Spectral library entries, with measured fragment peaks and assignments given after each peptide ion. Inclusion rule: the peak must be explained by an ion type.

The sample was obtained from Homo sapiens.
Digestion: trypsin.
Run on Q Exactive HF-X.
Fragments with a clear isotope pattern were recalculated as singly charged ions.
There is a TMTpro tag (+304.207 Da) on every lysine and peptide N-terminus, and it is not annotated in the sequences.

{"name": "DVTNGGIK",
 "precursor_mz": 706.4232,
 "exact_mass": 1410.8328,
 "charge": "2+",
 "mz": [420.241,1411.840,451.320,305.214,992.604,519.310,848.441,893.539,792.492,564.404,961.526,734.401,620.357,678.447,697.913,933.534,975.583,820.446],
 "intensity": [1.00,0.67,0.60,0.43,0.35,0.20,0.15,0.14,0.13,0.13,0.12,0.09,0.08,0.08,0.07,0.06,0.04,0.03],
 "ion": ["b1","precursor","y1","whole tag","y7","b2","b6","y6","y5","y2","b7","b4","b3","y4","precursor-NH3^2","a7","y7-NH3","a6"]}
Reliability: confident

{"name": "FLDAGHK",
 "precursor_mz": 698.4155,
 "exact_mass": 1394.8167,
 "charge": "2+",
 "mz": [680.395,1395.828,451.320,716.438,452.283,305.214,588.380,645.401,808.454,751.433,110.072,831.466,917.519,424.288,945.510,565.368,944.549,266.125,537.373,723.436,689.413],
 "intensity": [1.00,0.91,0.76,0.75,0.66,0.48,0.47,0.41,0.40,0.32,0.28,0.27,0.27,0.27,0.23,0.21,0.20,0.07,0.06,0.05,0.04],
 "ion": ["b3","precursor","y1","y4","b1","whole tag","y2","y3","b5","b4","Imm-H","y5","a6","a1","b6","b2","y6","int(AGH)","a2","a4","precursor-H2O^2"]}
Reliability: confident

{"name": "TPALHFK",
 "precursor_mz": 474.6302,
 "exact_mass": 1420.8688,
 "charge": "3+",
 "mz": [110.072,574.353,406.262,598.389,687.437,451.320,735.447,546.358,659.441,305.214,285.135,257.140,251.152,169.097,120.081,378.267,1016.620,412.751,223.155,419.241,141.102,282.182,291.183,566.307],
 "intensity": [1.00,0.39,0.35,0.30,0.22,0.21,0.16,0.11,0.09,0.08,0.06,0.06,0.04,0.04,0.03,0.03,0.03,0.02,0.02,0.02,0.01,0.01,0.01,0.01],
 "ion": ["Imm-H","b3","b1","y2","b4","y1","y3","a3","a4","whole tag","int(HF)","int(HF-CO)","int(LH)","int(PA)","Imm-F","a1","y6","b5^2","int(LH-CO)","int(PALH)","int(PA-CO)","int(PAL)","y2-NH3^2","int(PALHF)"]}
Reliability: confident

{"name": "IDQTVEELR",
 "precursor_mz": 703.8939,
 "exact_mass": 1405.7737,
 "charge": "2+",
 "mz": [1406.781,874.463,288.203,175.119,417.246,533.326,418.299,762.433,989.490,857.437,305.214,856.453,661.385,158.092,390.304,1119.586,990.547,271.176,744.421,861.502,327.130,746.404,112.087,259.092,345.141,1102.568,546.287,229.118,645.358,972.465,201.123,244.093,843.489],
 "intensity": [1.00,0.85,0.82,0.60,0.24,0.23,0.23,0.20,0.19,0.16,0.16,0.14,0.14,0.14,0.13,0.13,0.13,0.12,0.09,0.09,0.07,0.07,0.06,0.05,0.05,0.04,0.04,0.04,0.04,0.04,0.03,0.03,0.03],
 "ion": ["precursor","y7","y2","y1","y3","b2","b1","b4","y8","y7-NH3","whole tag","y7-H2O","b3","y1-NH3","a1","b7","b6","y2-NH3","b4-H2O","b5","int(DQT-H2O)","y6","Imm-R-NH3","int(EE)","int(DQT)","b7-NH3","y4","int(VE)","y5","y8-NH3","int(TV)","int(DQ)","b5-H2O"]}
Reliability: confident

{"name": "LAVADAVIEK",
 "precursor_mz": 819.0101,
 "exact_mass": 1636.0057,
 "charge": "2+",
 "mz": [418.299,774.469,489.336,845.506,1637.014,944.575,451.321,588.405,693.448,580.364,305.214,863.554,390.304,1049.618,659.442,1057.659,792.516,978.581,1219.722,1186.703,1148.685,560.411,916.580,357.177,286.140,562.353,461.341,258.109,810.006,171.113],
 "intensity": [1.00,0.98,0.97,0.82,0.80,0.79,0.73,0.69,0.62,0.56,0.50,0.44,0.37,0.30,0.30,0.28,0.23,0.21,0.20,0.19,0.15,0.13,0.12,0.12,0.07,0.06,0.06,0.04,0.04,0.04],
 "ion": ["b1","b5","b2","b6","precursor","b7","y1","b3","y3","y2","whole tag","y5","a1","y7","b4","b8","y4","y6","y9","b9","y8","a3","a7","int(AVAD)","int(VAD)","y2-H2O","a2","int(ADA)","precursor-H2O^2","int(AV)"]}
Reliability: confident

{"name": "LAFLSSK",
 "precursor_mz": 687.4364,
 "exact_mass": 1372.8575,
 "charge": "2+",
 "mz": [418.299,305.214,451.321,489.336,625.385,1373.870,636.405,120.081,390.304,749.490,956.575,738.469,885.538,538.353,836.522,608.411,721.495,923.555,461.342,201.123,818.510,607.374,808.528,183.113],
 "intensity": [1.00,0.96,0.92,0.84,0.76,0.76,0.75,0.49,0.49,0.49,0.44,0.39,0.33,0.32,0.28,0.21,0.12,0.10,0.07,0.07,0.06,0.06,0.06,0.05],
 "ion": ["b1","whole tag","y1","b2","y3","precursor","b3","Imm-F","a1","b4","y6","y4","y5","y2","b5","a3","a4","b6","a2","int(LS)","b5-H2O","y3-H2O","a5","int(LS-H2O)"]}
Reliability: confident